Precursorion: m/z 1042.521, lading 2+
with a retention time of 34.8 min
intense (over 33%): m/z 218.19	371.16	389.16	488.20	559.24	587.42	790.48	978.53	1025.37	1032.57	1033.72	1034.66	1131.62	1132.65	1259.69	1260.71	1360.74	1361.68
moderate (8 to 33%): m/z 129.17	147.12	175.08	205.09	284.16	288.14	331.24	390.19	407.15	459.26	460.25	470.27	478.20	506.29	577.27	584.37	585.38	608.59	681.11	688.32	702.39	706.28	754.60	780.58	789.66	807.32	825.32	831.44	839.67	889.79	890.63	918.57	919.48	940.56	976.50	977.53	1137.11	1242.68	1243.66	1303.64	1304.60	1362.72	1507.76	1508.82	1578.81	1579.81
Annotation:
147.12	y1
218.19	y2
331.24	y3
459.26	y5
587.42	y6
702.39	y7
831.44	y8
918.57	y9
1032.57	y10
1131.62	y11
1259.69	y12
1360.74	y13
681.11	y13(2+)
1507.76	y14
754.60	y14(2+)
1578.81	y15
839.67	y16(2+)
940.56	y18(2+)
205.09	b2
407.15	b4
506.29	b5
577.27	b6
825.32	b8
129.17	y1-H2O
1242.68	y12-NH3
288.14	b3-H2O
389.16	b4-H2O
488.20	b5-H2O
559.24	b6-H2O
706.28	b7-H2O
807.32	b8-H2O
478.20	a5
1033.72	p-H2O(2+)
390.19	b4-H2O M+1
919.48	y9 M+1
1132.65	y11 M+1
1243.66	y12-NH3 M+1
1260.71	y12 M+1
1361.68	y13 M+1
1508.82	y14 M+1
1579.81	y15 M+1
Assignment: TCTTVAFTQVNSEDKGALAK
Match probability: 99%
Modifications: none; Elemental formula: C88H146N24O32S; Intensity explained: 70%; Bonds covered: 16 of 19; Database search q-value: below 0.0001; From protein: Large ribosomal subunit protein eL8 (Rpl7a, P12970); Residues: 198-217; Observed mass: 2083.027 Da

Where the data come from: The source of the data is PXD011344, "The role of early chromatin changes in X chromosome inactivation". The sample was prepared from Mus musculus. The digestion used trypsin. Fragmentation: HCD; instrument: Orbitrap Fusion. Fragment masses are of low resolution, good to about 0.5 m/z.